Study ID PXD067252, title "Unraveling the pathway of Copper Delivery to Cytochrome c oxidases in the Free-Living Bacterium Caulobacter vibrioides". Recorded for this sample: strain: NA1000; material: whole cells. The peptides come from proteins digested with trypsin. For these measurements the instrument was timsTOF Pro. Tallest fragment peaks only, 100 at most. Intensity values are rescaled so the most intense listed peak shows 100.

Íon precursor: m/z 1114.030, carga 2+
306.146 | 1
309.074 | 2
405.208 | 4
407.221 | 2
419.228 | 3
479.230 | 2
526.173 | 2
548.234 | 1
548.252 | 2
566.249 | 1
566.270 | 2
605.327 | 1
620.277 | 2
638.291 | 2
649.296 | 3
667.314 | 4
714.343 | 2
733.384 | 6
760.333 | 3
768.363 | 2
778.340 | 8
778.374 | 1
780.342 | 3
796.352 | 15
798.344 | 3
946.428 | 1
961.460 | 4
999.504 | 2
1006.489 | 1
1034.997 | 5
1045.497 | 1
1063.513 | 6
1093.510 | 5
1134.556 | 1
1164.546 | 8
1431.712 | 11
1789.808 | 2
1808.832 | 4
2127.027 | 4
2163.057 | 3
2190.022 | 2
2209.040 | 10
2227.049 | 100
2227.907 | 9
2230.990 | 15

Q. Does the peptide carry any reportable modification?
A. Yes. On the peptide: oxidation on M5.

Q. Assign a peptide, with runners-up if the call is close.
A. SAFLM[Oxidation]TEPAVASSDATNIETR
Est. probability: 0.99

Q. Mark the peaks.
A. 306.146 = b3, 405.208 = y3, 419.228 = b4, 479.230 = AFLM[Oxidation] internal, 548.252 = b5-H2O, 566.270 = b5, 649.296 = b6-H2O, 667.314 = b6, 733.384 = y6, 768.363 = a7, 778.340 = b7-H2O, 796.352 = b7, 946.428 = b9-H2O, 961.460 = y18²⁺, 1006.489 = y9, 1034.997 = y19²⁺, 1045.497 = b10-H2O, 1063.513 = b10, 1093.510 = y10, 1134.556 = b11, 1164.546 = y11, 1431.712 = y14, 1808.832 = y17, 2227.049 = parent

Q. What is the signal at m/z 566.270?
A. m/z 566.270 is b5: the first 5 residues (SAFLM), charge 1+.